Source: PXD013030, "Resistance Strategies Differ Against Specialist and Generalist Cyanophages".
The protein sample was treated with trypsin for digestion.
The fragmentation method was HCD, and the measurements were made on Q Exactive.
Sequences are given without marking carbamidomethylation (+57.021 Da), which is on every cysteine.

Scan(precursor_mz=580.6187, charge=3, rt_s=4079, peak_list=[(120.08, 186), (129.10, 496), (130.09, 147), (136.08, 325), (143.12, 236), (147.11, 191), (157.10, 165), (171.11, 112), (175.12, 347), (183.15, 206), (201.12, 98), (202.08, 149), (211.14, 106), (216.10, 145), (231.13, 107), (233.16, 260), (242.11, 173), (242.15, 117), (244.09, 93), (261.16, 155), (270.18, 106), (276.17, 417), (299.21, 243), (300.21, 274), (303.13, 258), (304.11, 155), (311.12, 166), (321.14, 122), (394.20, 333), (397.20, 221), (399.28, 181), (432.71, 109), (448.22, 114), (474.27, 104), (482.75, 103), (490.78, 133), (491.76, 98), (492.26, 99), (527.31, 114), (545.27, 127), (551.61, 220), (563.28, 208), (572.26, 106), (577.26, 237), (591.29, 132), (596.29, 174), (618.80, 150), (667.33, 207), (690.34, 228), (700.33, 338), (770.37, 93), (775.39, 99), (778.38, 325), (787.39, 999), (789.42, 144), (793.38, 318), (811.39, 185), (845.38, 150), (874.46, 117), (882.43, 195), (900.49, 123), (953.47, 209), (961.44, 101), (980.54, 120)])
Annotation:
m/z 120.08: imm. F
m/z 136.08: imm. Y
m/z 157.10: a2
m/z 175.12: y1
m/z 242.11: b3
m/z 474.27: y4
m/z 545.27: y9^2
m/z 551.61: y14^3
m/z 618.80: y10^2
m/z 700.33: y11^2
m/z 778.38: y13^2
m/z 961.44: y8
Top candidate: SPGVYFKDEQDKNGR
Certainty: 99%
Competing matches: none in contention
Mods: none | Precursor mass error: +3.9 ppm | Matched intensity: 21% | Precursor neutral mass: 1738.834 Da | Order taken from the database: D8-D11, K12-G14